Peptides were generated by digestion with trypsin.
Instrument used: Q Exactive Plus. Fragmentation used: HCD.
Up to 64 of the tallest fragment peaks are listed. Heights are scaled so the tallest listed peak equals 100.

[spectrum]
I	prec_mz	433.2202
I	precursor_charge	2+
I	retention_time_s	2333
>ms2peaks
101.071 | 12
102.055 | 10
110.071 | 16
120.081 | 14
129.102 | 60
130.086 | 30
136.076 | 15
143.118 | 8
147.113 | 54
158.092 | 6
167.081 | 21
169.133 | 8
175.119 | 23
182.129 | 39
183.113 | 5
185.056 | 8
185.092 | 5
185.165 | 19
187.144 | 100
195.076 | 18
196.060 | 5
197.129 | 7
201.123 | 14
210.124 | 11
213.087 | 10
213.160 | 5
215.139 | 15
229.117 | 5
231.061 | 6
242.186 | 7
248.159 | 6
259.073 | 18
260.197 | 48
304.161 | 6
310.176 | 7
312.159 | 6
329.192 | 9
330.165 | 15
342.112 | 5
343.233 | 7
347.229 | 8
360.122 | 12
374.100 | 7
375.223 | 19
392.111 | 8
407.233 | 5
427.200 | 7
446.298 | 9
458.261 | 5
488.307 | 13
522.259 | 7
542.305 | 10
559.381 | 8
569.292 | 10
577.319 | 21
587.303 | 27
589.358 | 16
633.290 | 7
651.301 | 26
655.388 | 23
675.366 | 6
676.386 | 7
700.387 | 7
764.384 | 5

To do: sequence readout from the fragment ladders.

Taking the precursor at m/z 433.2202 with its charge of 2+, we get a neutral mass of 864.426 Da.

In the y series, reading runs from the C-terminus and begins at water plus a proton (19.018):
y1 147.113: +128.095 = K
y2 260.197: +113.084 = L/I
y3 407.233: +147.036 = M(+15.99)
y4 522.259: +115.026 = D
y5 651.301: +129.042 = E
y6 764.384: +113.083 = L/I
From the final y ion to the full peptide (MH+): 101.05 = T

Matched peptide: TLEDM[Oxidation]LK. Calculated mass: 864.426 Da. Caveat: nothing in these steps tells L from I.

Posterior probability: 99%
Peak labels: 102.055 (imm(E)), 129.102 (y1-H2O), 130.086 (y1-NH3), 147.113 (y1), 187.144 (a2), 197.129 (b2-H2O), 215.139 (b2), 242.186 (y2-H2O), 260.197 (y2), 343.233 (y3-CH4SO), 374.100 (EDM[Oxidation]-H2O internal), 392.111 (EDM[Oxidation] internal), 407.233 (y3), 458.261 (y4-CH4SO), 522.259 (y4), 587.303 (y5-CH4SO), 633.290 (y5-H2O), 651.301 (y5), 700.387 (y6-CH4SO), 764.384 (y6)